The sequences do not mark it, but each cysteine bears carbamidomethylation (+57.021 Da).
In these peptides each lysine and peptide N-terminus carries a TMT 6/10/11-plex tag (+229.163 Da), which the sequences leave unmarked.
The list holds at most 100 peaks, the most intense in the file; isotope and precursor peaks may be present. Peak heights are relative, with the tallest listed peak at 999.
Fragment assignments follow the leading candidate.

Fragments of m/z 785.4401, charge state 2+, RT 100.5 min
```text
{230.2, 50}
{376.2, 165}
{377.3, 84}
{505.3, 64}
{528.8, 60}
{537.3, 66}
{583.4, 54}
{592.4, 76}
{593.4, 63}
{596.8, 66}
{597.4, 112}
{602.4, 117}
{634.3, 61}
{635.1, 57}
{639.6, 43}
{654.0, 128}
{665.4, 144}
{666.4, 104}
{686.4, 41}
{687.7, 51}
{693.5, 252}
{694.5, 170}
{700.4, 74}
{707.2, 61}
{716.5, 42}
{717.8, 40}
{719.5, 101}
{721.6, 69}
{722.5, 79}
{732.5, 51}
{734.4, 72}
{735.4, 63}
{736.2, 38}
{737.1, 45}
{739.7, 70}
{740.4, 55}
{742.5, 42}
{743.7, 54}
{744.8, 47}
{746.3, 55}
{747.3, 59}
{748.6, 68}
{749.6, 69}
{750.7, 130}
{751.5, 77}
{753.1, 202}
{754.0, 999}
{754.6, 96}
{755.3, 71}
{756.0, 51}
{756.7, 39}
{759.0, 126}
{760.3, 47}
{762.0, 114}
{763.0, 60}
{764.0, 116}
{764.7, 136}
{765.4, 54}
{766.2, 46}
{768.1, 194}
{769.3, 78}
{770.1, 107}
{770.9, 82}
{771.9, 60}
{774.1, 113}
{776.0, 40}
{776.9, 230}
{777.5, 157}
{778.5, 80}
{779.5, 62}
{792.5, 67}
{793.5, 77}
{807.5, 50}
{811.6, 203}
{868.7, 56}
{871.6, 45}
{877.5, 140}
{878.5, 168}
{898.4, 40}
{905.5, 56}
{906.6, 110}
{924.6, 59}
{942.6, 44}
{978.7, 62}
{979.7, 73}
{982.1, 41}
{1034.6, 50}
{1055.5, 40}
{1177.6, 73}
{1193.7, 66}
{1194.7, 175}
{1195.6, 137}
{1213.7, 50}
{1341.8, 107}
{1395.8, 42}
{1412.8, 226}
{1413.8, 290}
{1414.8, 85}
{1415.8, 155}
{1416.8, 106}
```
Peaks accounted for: y1 at 376.2, y2 at 505.3, y3 at 592.4, y4 at 693.5, y5 at 792.5, y6 at 905.5, y8 at 1193.7, y8^2 at 597.4, b1 at 377.3, b2 at 537.3, b3 at 665.4, b4 at 778.5, b5 at 877.5, b6 at 978.7, b8 at 1194.7, b8-17 at 1177.6, b8 13C at 1195.6
Proposed peptide: FCQLVTSEK 99%
Mods: only the fixed ones | Molecular formula: C64[13C]8H118N14[15N]2O20S | Calculated mass: 1568.8638 Da | Precursor error: +1.2 ppm | Intensity explained: 19% | Bond coverage: 8 of 8 | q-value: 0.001 | Source protein: Probable JmjC domain-containing histone demethylation protein 2C (JMJD1C, Q15652) | Position in protein: 1813-1821 | Order not fixed by the main ion series: none

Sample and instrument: Organism of origin: Homo sapiens. Recorded for this sample: run type: fraction series; strain: Jurkat; material: cells; health: T-cell acute lymphoblastic leukemia cell line; time: 4 hours; tmt channels: vehicle (DMSO) x3, ALV1 1 µM, ALV2 1 µM; fraction: 14. The enzyme used for digestion was trypsin. Setup: Orbitrap Fusion Lumos, CID. Fragment m/z values are accurate only to about 0.5.